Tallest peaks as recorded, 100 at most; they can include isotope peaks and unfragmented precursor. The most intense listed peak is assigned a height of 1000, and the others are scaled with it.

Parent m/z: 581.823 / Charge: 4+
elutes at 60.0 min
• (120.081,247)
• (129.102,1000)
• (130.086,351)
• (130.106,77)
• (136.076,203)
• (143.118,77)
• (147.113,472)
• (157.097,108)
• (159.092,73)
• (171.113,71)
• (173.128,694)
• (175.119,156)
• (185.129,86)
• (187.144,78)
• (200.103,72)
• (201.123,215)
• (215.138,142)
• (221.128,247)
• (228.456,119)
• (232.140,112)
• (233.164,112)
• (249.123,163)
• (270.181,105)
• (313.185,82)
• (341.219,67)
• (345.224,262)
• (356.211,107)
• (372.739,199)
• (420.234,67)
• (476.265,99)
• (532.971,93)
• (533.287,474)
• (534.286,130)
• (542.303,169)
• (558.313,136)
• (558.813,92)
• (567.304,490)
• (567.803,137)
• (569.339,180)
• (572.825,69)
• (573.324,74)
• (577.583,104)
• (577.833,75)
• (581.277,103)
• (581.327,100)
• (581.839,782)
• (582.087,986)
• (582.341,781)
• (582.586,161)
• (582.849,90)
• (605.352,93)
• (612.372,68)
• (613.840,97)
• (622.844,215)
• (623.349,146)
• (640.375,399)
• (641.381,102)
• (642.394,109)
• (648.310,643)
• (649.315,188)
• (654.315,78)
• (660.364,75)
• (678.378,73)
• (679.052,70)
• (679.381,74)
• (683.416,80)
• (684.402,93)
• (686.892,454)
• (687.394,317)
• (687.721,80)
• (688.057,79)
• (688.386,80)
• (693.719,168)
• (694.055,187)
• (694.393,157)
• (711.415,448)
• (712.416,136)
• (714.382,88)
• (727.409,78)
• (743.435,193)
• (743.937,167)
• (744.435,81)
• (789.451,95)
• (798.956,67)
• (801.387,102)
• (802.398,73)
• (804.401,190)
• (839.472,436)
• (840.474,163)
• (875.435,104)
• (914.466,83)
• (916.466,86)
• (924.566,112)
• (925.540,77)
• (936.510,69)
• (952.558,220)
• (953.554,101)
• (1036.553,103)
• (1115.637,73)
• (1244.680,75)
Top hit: SLTLARPLKEPSGVAGVDGMLGR
Confidence in the match: 0.99
Explained intensity: 19%
Source protein: ATP-dependent RNA helicase DDX54 (DDX54, Q8TDD1)
Protein positions: 460-482
Stretches of unproven order: S1-L2, T3-R6, P7-V14
Peak identities:
  173.128 a2
  175.119 y1
  201.123 b2
  232.140 y2
  313.185 b6-NH3^2+
  345.224 y3
  476.265 y4
  533.287 y5
  534.286 y5 iso1
  642.394 b6
  648.310 y6
  649.315 y6 iso1
  789.451 b16^2+
  804.401 y8
  875.435 y9

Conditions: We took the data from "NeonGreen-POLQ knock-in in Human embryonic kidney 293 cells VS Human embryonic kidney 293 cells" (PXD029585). Source species: Homo sapiens. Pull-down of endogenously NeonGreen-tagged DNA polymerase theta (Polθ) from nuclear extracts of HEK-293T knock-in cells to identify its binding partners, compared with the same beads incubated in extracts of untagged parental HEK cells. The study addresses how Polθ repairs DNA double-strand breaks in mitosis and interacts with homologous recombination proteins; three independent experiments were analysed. Sample details: strain: HEK-293T; material: nuclear extract; extract: mNeonGreen-Trap immunoprecipitation. Proteins were proteolysed with trypsin. Instrument: Orbitrap Exploris 480, HCD.